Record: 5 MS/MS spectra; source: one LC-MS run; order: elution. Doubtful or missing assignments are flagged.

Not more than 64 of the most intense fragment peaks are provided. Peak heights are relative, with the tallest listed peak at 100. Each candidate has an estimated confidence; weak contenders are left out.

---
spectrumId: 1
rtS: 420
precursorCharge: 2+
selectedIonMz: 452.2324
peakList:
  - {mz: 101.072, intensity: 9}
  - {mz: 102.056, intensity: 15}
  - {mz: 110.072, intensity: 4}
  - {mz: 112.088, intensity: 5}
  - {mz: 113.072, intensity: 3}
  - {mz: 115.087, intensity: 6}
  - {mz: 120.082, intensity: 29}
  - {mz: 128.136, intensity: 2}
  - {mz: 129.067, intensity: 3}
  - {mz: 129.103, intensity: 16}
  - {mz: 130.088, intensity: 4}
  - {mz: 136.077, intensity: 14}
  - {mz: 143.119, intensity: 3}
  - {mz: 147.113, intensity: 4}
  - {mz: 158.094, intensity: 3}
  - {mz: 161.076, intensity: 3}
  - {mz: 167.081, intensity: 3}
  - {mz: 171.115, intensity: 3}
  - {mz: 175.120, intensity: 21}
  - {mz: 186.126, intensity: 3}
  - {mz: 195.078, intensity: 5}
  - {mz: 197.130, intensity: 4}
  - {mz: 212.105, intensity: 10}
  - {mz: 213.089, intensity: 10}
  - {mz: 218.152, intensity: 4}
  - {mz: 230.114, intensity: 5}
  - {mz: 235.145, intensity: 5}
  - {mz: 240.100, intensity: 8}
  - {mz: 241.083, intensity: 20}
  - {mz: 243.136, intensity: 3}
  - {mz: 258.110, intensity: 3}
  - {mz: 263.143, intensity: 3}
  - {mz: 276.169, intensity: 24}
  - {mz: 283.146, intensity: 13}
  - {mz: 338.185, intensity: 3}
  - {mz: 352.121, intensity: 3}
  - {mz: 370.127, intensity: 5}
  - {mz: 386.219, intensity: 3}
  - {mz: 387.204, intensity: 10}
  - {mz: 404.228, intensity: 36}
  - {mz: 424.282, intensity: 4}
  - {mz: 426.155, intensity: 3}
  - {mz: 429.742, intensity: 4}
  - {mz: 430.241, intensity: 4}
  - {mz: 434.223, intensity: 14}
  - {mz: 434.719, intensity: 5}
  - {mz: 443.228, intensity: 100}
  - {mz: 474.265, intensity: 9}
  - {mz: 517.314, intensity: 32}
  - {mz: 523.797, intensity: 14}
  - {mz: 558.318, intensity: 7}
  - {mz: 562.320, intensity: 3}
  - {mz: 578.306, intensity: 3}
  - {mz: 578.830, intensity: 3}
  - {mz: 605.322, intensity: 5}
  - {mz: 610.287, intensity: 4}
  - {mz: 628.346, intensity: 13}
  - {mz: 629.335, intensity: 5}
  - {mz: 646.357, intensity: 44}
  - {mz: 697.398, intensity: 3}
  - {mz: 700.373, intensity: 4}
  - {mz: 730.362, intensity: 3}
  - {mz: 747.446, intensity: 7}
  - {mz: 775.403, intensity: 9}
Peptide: QEELQTR
ID confidence: very high, 99%
Assignments: 443.228 p-H2O(2+), 646.357 y(5), 404.228 y(3), 517.314 y(4), 276.169 y(2), 175.120 y(1), 241.083 b(2)-NH3, 102.056 imm. E, 628.346 y(5)-H2O, 387.204 y(3)-NH3, 775.403 y(6), 101.072 a(1), 240.100 b(2)-H2O, 370.127 b(3)-NH3, 230.114 a(2), 112.088 imm. R-NH3, 629.335 y(5)-NH3, 610.287 b(5)-H2O, 158.094 y(1)-NH3, 386.219 y(3)-H2O, 243.136 internal EL, 258.110 b(2)

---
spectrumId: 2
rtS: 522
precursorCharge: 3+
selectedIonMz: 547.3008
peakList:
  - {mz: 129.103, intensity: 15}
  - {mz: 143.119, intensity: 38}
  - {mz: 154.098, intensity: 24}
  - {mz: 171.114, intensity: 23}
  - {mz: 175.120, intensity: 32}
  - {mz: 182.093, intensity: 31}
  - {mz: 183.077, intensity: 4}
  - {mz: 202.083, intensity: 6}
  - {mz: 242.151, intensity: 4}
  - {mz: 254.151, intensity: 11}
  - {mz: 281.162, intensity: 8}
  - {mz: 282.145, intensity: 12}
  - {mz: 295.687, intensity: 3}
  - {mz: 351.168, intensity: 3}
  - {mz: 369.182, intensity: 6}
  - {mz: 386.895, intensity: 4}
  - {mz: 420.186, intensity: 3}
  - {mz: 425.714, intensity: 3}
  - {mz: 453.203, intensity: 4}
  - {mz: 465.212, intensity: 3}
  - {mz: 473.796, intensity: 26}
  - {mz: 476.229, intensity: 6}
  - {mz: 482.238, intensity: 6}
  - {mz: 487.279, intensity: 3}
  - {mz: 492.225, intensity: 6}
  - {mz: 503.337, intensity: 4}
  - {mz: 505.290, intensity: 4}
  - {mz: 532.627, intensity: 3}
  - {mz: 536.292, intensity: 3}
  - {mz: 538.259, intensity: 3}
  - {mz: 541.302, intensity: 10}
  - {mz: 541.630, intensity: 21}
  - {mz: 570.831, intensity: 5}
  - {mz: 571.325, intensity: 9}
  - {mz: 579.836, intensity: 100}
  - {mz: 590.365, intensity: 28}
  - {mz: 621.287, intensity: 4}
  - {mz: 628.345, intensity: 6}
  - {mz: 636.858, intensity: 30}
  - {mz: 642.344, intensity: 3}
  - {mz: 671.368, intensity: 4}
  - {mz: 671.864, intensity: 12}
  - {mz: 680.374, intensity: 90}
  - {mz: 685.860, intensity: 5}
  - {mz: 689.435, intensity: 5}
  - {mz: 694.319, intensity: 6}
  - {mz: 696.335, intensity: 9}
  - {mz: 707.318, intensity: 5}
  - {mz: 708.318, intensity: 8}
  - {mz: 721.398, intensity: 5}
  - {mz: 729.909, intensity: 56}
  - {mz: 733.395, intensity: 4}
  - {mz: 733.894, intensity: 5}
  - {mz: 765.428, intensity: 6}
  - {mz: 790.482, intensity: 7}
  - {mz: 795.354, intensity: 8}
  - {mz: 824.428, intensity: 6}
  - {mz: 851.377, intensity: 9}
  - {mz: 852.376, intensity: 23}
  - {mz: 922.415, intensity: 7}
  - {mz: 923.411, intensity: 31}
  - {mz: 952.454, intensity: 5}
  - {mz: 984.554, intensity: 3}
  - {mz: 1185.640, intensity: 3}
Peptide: none found

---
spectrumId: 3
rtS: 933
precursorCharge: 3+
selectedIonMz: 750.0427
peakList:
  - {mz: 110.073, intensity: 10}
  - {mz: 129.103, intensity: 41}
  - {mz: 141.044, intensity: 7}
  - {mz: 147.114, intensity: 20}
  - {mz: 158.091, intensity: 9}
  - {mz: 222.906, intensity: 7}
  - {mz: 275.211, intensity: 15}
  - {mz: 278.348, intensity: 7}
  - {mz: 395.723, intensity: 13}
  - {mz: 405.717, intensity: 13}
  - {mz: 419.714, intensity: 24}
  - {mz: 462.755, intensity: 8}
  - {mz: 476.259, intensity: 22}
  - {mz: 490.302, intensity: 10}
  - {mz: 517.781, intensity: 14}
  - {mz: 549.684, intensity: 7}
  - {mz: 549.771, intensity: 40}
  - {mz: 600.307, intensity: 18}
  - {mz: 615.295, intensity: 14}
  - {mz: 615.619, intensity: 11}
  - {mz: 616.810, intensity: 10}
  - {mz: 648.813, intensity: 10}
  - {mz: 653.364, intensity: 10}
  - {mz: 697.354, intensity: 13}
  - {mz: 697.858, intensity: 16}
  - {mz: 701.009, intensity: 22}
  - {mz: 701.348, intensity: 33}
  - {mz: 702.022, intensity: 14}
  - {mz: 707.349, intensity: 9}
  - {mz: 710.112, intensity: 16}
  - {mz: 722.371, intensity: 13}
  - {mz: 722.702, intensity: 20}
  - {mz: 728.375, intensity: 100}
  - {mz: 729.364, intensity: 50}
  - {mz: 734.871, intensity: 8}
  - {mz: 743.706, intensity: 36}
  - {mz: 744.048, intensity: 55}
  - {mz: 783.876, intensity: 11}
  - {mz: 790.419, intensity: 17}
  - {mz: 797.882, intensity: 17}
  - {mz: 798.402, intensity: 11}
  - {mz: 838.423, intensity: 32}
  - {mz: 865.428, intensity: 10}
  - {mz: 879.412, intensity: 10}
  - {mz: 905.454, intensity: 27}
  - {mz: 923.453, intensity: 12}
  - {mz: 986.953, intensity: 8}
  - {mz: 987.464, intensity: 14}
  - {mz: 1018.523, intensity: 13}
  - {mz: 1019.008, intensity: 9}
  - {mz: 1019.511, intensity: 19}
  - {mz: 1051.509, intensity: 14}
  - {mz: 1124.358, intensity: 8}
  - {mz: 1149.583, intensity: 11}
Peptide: SGIGRETHLM(+15.99)MLDHYSQKK at M+1
ID confidence: very high, 98%
Assignments: 728.375 p-CH4SO(3+), 729.364 b(13)(2+), 129.103 y(1)-H2O, 549.771 b(10)(2+), 743.706 p-H2O(3+), 838.423 b(8), 905.454 y(7), 419.714 b(8)(2+), 476.259 b(9)(2+), 147.114 y(1), 600.307 b(6), 790.419 y(6), 797.882 b(14)(2+), 275.211 y(2), 987.464 b(17)(2+) 13C, 615.295 b(11)(2+), 1018.523 y(8), 395.723 y(6)(2+), 1149.583 y(9), 110.073 imm. H, 879.412 b(15)(2+), 648.813 y(10)(2+), 653.364 y(5), 616.810 y(10)-CH4SO(2+), 490.302 y(4), 986.953 b(17)(2+)

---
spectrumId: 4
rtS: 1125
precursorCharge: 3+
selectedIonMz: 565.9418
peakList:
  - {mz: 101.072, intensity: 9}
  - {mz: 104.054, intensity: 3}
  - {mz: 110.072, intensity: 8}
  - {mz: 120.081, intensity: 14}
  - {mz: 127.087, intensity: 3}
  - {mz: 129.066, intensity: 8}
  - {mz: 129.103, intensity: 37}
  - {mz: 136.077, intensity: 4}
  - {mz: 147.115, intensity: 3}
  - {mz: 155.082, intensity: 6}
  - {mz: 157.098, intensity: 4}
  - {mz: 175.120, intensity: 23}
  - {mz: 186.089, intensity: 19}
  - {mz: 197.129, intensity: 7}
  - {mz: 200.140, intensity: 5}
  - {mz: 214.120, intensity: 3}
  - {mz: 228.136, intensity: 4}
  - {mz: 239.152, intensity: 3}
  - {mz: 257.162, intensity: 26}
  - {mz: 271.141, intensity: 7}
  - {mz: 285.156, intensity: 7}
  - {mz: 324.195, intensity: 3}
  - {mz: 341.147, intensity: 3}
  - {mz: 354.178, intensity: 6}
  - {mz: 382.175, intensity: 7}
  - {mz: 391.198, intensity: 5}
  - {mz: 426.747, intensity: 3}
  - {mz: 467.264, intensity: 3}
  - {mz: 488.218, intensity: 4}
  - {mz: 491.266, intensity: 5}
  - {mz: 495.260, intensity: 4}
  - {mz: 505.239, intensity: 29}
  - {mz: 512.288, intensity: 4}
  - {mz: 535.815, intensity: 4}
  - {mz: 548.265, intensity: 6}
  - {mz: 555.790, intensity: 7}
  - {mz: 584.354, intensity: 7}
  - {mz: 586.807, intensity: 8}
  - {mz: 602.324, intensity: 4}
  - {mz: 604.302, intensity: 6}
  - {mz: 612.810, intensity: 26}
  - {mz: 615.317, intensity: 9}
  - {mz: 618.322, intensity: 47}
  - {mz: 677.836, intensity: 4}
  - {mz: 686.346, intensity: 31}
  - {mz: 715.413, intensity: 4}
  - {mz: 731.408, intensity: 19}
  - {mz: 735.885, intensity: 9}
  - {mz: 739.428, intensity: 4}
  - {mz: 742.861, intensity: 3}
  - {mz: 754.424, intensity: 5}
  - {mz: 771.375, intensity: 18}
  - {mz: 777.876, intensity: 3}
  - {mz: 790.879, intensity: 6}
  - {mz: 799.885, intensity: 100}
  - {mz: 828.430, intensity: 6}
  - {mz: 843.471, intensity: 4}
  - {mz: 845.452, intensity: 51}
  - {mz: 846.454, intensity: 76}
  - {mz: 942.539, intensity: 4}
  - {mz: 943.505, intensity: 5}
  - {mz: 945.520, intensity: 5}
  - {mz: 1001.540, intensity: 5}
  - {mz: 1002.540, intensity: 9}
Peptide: PGGDGT(-18.01)GPMGMGPLTGRR
ID confidence: very low, 20%
Alternative assignments: PGGD(-18.01)GTGPMGMGPLTGRR - very low, 15%
Assignments, taking the likeliest candidate: 799.885 y(17)(2+), 175.120 y(1), 771.375 y(16)(2+), 615.317 y(12)(2+), 586.807 y(11)(2+), 155.082 b(2), 790.879 y(17)-H2O(2+), 739.428 y(7)-NH3, 742.861 y(15)(2+), 127.087 a(2), 104.054 imm. M

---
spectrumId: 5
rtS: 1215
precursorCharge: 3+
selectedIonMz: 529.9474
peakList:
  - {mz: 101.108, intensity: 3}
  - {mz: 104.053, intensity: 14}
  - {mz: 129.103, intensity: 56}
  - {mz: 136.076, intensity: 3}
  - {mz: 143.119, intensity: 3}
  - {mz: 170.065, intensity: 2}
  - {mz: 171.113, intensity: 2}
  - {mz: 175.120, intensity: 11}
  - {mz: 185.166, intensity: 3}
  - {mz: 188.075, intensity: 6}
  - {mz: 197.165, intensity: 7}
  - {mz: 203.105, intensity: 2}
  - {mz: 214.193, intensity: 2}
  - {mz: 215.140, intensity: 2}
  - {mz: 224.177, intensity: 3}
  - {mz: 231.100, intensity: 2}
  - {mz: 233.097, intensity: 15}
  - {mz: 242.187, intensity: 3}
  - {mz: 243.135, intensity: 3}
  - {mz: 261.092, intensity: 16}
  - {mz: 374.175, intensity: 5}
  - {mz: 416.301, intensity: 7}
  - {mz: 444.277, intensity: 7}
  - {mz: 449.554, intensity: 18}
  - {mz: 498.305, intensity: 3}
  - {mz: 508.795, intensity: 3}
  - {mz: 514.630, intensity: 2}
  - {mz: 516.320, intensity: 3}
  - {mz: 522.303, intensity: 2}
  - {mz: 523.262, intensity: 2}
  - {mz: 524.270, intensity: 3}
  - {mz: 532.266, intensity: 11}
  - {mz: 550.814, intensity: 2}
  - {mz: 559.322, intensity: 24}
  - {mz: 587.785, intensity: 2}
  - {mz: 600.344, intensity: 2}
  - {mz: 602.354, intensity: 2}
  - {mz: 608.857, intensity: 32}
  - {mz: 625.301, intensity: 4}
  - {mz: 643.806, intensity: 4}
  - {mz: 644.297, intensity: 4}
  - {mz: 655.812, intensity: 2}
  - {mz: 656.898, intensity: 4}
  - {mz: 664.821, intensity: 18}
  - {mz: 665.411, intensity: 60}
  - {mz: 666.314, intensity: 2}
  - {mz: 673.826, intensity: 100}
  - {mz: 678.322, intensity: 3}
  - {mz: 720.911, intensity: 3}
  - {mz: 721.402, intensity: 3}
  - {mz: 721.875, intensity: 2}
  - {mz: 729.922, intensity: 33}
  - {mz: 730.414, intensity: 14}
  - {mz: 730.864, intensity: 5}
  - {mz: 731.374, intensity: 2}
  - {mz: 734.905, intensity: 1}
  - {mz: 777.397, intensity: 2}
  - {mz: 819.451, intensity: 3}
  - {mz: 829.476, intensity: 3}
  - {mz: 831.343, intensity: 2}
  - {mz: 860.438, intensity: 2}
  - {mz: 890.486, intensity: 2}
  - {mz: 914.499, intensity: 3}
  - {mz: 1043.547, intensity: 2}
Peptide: none found

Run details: Source species: Acididesulfobacillus acetoxydans. Conditions of this sample: strain: DSM 29876; material: cells; medium: anoxic basal medium with glycerol and yeast extract; time: mid-exponential phase; treatment: sulfate as electron acceptor (20 mM sulfate). Digestion: trypsin. Acquisition: HCD on Orbitrap Exploris 480.